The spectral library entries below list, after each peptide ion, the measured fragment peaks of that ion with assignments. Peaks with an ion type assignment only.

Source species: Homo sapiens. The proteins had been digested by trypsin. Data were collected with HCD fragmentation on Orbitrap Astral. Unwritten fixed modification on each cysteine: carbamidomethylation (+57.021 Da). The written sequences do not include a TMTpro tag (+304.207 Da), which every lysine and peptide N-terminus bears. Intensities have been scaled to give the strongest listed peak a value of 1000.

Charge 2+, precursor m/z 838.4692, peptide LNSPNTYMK
peak 136.075 I=423 [Y immonium], peak 295.138 I=376 [int(PNT-H2O)], peak 313.150 I=388 [int(PNT)], peak 390.304 I=351 [a1], peak 418.299 I=774 [b1], peak 451.316 I=680 [y1], peak 532.341 I=952 [b2], peak 582.357 I=1000 [y2], peak 591.385 I=310 [a3], peak 619.371 I=577 [b3]
peak 716.438 I=242 [b4], peak 745.420 I=541 [y3], peak 913.505 I=329 [b6-H2O], peak 1057.570 I=973 [y6], peak 1225.624 I=240 [b8]
Estimated confidence: 99%

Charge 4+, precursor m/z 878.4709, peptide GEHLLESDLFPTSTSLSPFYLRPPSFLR
peak 110.071 I=203 [H immonium], peak 120.080 I=87 [F immonium], peak 136.075 I=276 [Y immonium], peak 175.119 I=112 [y1], peak 314.673 I=444 [b3^2], peak 371.212 I=461 [b4^2], peak 427.756 I=167 [b5^2], peak 445.192 I=97 [int(LESD)], peak 491.282 I=136 [b2], peak 492.278 I=344 [b6^2]
peak 584.299 I=223 [b8-H2O^2], peak 593.305 I=1000 [b8^2], peak 600.340 I=78 [a3], peak 628.342 I=227 [b3], peak 716.407 I=199 [y6], peak 740.408 I=93 [y12^2], peak 741.417 I=108 [b4], peak 873.977 I=81 [prec-H2O^4], peak 890.984 I=117 [y15^2], peak 934.507 I=160 [y16^2]
peak 985.022 I=208 [y17^2], peak 1033.552 I=688 [y18^2], peak 1107.087 I=198 [y19^2], peak 1163.638 I=228 [y20^2], peak 1329.174 I=127 [y23^2], peak 1462.788 I=125 [y12-NH3]
Estimated confidence: 99%